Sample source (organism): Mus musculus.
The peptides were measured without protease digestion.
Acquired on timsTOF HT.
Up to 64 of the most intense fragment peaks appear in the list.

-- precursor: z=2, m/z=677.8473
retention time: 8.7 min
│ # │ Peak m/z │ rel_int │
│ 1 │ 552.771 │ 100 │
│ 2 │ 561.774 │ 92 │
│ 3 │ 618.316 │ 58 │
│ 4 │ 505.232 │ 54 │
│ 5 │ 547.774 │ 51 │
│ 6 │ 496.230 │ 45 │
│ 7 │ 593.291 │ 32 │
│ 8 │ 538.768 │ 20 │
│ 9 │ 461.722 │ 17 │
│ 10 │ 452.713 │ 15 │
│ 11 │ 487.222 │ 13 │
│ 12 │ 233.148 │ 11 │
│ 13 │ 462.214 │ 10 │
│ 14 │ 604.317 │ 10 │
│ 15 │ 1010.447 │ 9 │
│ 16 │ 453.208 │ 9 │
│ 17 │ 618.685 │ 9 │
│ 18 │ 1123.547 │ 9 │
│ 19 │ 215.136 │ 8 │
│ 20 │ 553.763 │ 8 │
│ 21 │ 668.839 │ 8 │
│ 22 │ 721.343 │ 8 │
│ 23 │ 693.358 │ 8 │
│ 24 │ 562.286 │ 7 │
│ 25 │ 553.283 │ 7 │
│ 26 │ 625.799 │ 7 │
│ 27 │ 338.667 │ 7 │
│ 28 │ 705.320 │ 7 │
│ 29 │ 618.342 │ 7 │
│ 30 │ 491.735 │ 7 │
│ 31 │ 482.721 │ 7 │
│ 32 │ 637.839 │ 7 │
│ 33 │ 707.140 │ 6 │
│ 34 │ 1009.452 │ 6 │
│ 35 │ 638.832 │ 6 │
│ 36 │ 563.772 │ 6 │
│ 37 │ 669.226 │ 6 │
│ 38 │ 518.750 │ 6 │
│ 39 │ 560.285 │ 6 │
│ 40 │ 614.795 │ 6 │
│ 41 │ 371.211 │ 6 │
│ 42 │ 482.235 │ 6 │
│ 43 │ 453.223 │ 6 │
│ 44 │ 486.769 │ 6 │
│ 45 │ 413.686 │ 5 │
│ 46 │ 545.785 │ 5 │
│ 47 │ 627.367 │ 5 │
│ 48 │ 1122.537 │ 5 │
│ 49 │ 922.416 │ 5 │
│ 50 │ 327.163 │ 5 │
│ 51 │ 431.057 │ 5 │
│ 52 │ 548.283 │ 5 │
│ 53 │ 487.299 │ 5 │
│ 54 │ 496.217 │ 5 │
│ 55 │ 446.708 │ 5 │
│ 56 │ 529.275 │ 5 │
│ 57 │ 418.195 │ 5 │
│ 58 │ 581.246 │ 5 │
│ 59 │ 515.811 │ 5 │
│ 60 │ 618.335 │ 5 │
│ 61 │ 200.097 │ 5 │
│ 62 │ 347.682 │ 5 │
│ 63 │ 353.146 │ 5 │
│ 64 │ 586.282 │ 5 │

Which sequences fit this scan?
NQRGHGAGGSSILT
Match confidence: firm

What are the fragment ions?
mz,ion
215.136,y2-18
233.148,y2
371.211,a3
418.195,b9^2
452.713,b10-18^2
453.208,b10-17^2
461.722,b10^2
496.230,b11-18^2
505.232,b11^2
548.283,y12-17^2
552.771,b12-18^2
561.774,b12^2
593.291,b5
618.316,b13^2
668.839,p-18^2
721.343,b7
922.416,b10
1009.452,b11
1122.537,b12

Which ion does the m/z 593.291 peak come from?
The ion b5 accounts for m/z 593.291: the first 5 residues (NQRGH), charge 1+.

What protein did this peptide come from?
Pancreatic alpha-amylase 2a5 (Amy2a5, P00688), residues 313 to 326; number of other genes with the same peptide: 3.

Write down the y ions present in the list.
y2.